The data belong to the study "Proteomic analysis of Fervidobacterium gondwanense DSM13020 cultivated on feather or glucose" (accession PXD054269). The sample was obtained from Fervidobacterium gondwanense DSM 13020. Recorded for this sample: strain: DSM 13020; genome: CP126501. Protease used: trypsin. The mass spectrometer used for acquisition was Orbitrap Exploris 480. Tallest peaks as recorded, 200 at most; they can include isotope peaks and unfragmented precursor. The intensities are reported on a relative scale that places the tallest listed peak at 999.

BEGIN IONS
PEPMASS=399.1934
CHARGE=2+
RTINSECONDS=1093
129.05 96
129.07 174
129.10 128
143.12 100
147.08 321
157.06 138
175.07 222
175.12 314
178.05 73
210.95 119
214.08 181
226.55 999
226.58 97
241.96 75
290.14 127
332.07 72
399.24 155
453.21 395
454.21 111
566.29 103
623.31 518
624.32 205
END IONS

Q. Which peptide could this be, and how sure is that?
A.
* SSGLYDR (almost certain)

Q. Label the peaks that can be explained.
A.
  147.08 a2
  157.06 b2-18
  175.07 b2
  175.12 y1
  214.08 b3-18
  290.14 y2
  453.21 y3
  454.21 y3 isotope
  566.29 y4
  623.31 y5
  624.32 y5 isotope

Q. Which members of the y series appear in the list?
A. y1, y2, y3, y4 and y5.

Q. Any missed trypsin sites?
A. It has none.

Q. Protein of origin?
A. Cellobiose phosphorylase (SAMN02745226_00450, A0A1M7S434), residues 845 to 851.

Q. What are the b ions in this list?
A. b2.